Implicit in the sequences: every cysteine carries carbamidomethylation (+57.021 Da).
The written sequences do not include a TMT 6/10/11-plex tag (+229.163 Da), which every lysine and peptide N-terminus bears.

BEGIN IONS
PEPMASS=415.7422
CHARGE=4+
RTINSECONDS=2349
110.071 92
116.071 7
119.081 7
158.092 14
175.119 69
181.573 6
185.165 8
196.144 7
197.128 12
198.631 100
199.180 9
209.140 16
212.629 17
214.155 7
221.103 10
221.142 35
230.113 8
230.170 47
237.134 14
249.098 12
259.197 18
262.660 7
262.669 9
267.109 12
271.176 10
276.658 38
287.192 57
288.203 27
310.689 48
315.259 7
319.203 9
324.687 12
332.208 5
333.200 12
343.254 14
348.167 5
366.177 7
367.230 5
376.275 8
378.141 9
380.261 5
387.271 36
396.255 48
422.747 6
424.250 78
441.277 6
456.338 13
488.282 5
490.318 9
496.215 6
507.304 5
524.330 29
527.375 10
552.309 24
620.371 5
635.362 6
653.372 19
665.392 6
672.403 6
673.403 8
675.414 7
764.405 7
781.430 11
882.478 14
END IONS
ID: GHQLLTQEHVLR
How sure: 0.99
PTMs: only the fixed ones
Formula: C70[13C]4H123N22[15N]O20
Calculated monoisotopic mass: 1658.9419 Da
Error: -1.3 ppm
Intensity explained: 66%
Cleavages seen: 11 of 11
Protein: Agrin (Agrn, A2ASQ1)
Location: 1681-1692
Observed mass: 1658.940 Da
Residues whose order the peaks leave open: none
Assigned peaks: 110.07 = immonium H | 158.09 = y1-NH3 | 175.12 = y1 | 209.14 = internal-HV-CO | 212.63 = b2²⁺ | 230.11 = internal-TQ | 230.17 = whole tag | 237.13 = internal-HV | 249.10 = internal-EH-H2O | 259.20 = a1 | 262.67 = y4²⁺ | 267.11 = internal-EH | 271.18 = y2-NH3 | 276.66 = b3²⁺ | 287.19 = b1 | 288.20 = y2 | 324.69 = b4-NH3²⁺ | 333.20 = b4²⁺ | 348.17 = internal-EHV-H2O | 366.18 = internal-EHV | 387.27 = y3 | 396.26 = a2 | 424.25 = b2 | 496.22 = internal-TQEH | 507.30 = y4-NH3 | 524.33 = y4 | 552.31 = b3 | 635.36 = y5-H2O | 653.37 = y5 | 665.39 = b4 | 764.41 = y6-NH3 | 781.43 = y6 | 882.48 = y7

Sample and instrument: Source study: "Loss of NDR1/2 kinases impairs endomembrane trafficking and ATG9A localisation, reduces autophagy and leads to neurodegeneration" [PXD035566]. The sample was obtained from Mus musculus. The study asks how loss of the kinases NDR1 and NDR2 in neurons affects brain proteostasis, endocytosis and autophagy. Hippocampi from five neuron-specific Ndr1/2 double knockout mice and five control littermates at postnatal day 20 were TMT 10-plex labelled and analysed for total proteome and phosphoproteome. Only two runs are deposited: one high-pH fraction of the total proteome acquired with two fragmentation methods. Recorded for this sample: strain: C57BL/6J background; material: hippocampus; time: postnatal day 20; extract: total proteome (phospho-enrichment flow-through), high-pH reversed-phase fraction; tmt mix: 5 control and 5 Ndr1/2 double knockout hippocampi; fraction: high-pH fraction 4. Enzyme used for proteolysis: trypsin. Acquired on Orbitrap Eclipse with HCD.